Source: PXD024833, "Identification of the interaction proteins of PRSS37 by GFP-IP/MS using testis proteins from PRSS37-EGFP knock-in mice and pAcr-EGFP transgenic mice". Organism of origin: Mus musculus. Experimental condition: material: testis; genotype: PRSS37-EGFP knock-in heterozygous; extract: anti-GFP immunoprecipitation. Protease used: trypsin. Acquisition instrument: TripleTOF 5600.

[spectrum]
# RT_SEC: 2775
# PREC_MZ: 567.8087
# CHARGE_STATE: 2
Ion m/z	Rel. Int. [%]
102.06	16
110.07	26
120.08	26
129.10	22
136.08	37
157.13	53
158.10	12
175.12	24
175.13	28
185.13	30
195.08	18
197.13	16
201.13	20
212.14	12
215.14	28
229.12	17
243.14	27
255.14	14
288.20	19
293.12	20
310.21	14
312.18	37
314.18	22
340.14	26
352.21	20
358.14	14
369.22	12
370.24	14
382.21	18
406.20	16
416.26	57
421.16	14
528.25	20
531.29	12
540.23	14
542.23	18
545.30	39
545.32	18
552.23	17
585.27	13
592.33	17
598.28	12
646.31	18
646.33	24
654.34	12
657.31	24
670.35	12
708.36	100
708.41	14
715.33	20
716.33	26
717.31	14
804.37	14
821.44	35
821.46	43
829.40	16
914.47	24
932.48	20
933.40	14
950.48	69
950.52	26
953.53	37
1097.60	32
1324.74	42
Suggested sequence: ALELYEQLR [confident, 99%]
PTMs: none; Cleavages seen: 6 of 8; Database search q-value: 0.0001; From protein: Cytoplasmic dynein 2 heavy chain 1 (Dync2h1, Q45VK7); Position in protein: 1962-1970; Protein's organism: Mus musculus; Measured neutral mass: 1133.603 Da; Order not shown by the fragments: A1-L2, L8-R9
Peaks accounted for:
  136.08 Y immonium
  157.13 a_2+
  185.13 b_2+
  288.20 y_2+
  314.18 b_3+
  416.26 y_3+
  545.30 y_4+
  708.36 y_5+
  821.46 y_6+
  829.40 b_7-H2O+
  932.48 y_7-H2O+
  950.48 y_7+